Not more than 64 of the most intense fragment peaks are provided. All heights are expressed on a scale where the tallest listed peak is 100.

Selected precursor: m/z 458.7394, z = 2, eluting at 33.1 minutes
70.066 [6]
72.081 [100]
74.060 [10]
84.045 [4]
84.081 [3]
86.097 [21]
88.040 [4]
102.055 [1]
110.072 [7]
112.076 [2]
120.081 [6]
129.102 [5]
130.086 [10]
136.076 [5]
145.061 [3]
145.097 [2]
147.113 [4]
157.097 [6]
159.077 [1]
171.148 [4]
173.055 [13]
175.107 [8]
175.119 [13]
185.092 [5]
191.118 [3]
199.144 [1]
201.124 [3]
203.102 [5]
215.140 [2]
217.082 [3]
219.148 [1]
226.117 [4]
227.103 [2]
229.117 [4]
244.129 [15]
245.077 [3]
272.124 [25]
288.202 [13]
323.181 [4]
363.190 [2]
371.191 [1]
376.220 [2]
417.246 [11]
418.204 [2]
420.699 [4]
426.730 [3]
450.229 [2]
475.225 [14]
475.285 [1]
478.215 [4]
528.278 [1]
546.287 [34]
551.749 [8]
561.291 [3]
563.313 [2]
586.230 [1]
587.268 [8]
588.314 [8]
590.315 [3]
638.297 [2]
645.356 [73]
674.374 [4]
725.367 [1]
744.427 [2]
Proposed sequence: DGVVEEIR, probability 99%
Modified residues: none | Elemental formula: C38H65N11O15 | Monoisotopic mass: 915.4662 Da | Share of listed intensity explained: 69% | Backbone bonds with an ion: 6 of 7 | Protein: Slr1600 protein (slr1600, P72985) | Location: 139-146 | Observed mass: 915.464 Da | Order not shown by the fragments: D1-G2
Annotated peaks:
70.066 [6] = n/a
72.081 [100] = imm V
74.060 [10] = n/a
84.045 [4] = imm E-H2O
84.081 [3] = n/a
86.097 [21] = imm L/I
88.040 [4] = a1
102.055 [1] = imm E
110.072 [7] = n/a
112.076 [2] = n/a
120.081 [6] = n/a
129.102 [5] = internal-GV-CO
130.086 [10] = n/a
136.076 [5] = n/a
145.061 [3] = a2
145.097 [2] = n/a
147.113 [4] = n/a
157.097 [6] = internal-GV
159.077 [1] = n/a
171.148 [4] = internal-VV-CO
173.055 [13] = b2
175.107 [8] = n/a
175.119 [13] = y1
185.092 [5] = n/a
191.118 [3] = n/a
199.144 [1] = internal-VV
201.124 [3] = internal-VE-CO
203.102 [5] = n/a
215.140 [2] = n/a
217.082 [3] = n/a
219.148 [1] = n/a
226.117 [4] = n/a
227.103 [2] = n/a
229.117 [4] = internal-VE
244.129 [15] = a3
245.077 [3] = n/a
272.124 [25] = b3
288.202 [13] = y2
323.181 [4] = y5++
363.190 [2] = n/a
371.191 [1] = b4
376.220 [2] = n/a
417.246 [11] = y3
418.204 [2] = n/a
420.699 [4] = n/a
426.730 [3] = n/a
450.229 [2] = prec-NH3++
475.225 [14] = n/a
475.285 [1] = n/a
478.215 [4] = n/a
528.278 [1] = y4-H2O
546.287 [34] = y4
551.749 [8] = n/a
561.291 [3] = n/a
563.313 [2] = n/a
586.230 [1] = n/a
587.268 [8] = n/a
588.314 [8] = n/a
590.315 [3] = n/a
638.297 [2] = n/a
645.356 [73] = y5
674.374 [4] = n/a
725.367 [1] = n/a
744.427 [2] = y6

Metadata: The material is from Synechocystis sp. PCC 6803 substr. GT-S. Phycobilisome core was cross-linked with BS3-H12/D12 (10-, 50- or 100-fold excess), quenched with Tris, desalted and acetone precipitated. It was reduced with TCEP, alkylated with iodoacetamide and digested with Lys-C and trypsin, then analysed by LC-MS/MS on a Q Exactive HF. Experimental condition: treatment: BS3 chemical cross-linking. Proteolytic enzyme: trypsin. Measured on Q Exactive HF.